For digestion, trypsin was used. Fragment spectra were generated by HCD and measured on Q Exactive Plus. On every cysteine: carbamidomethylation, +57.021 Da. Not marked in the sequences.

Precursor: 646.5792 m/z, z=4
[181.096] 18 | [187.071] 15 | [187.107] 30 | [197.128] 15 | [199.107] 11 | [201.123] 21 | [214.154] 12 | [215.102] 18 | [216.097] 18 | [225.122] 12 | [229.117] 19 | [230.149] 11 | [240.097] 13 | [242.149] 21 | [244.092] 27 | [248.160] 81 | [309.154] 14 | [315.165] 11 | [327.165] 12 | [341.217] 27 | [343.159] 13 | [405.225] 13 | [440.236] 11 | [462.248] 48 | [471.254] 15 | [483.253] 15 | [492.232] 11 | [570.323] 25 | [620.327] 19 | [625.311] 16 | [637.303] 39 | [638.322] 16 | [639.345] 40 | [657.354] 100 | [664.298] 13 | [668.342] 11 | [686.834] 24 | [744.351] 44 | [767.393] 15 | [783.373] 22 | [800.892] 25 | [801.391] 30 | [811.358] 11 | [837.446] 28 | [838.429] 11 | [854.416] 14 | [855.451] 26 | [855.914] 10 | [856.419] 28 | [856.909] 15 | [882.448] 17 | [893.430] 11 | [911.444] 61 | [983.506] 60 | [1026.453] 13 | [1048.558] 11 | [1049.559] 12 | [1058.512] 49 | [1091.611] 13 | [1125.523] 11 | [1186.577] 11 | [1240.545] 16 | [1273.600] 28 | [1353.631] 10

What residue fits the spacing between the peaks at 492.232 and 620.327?
The spacing comes out at 128.095. That corresponds to lysine (K), residue mass 128.095.

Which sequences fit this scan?
KLGGDVSPTQIDVSQFGSFKEDTK
Posterior probability: 99%
Next best: n/a

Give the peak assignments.
* 181.10 = int. PT-H2O
* 187.11 = int. VS
* 199.11 = int. PT
* 201.12 = int. ID-CO
* 214.15 = int. QI-CO
* 215.10 = int. DV
* 216.10 = int. SQ
* 229.12 = int. ID
* 230.15 = y_2-H2O
* 242.15 = int. QI
* 248.16 = y_2
* 309.15 = int. PTQ-H2O
* 315.17 = int. VSQ
* 327.17 = int. PTQ
* 343.16 = int. LGGD
* 471.25 = b_5
* 483.25 = b_10-H2O 2+
* 492.23 = y_4
* 570.32 = b_6
* 620.33 = y_5
* 637.30 = y_11 2+
* 639.35 = b_7-H2O
* 657.35 = b_7
* 686.83 = y_12 2+
* 744.35 = y_13 2+
* 767.39 = y_6
* 800.89 = y_14 2+
* 801.39 = y_14 2+ isotope
* 837.45 = b_9-H2O
* 838.43 = b_9-NH3
* 854.42 = y_7
* 855.45 = b_9
* 855.91 = y_15-H2O 2+
* 893.43 = y_8-H2O
* 911.44 = y_8
* 983.51 = b_10
* 1058.51 = y_9
* 1186.58 = y_10
* 1273.60 = y_11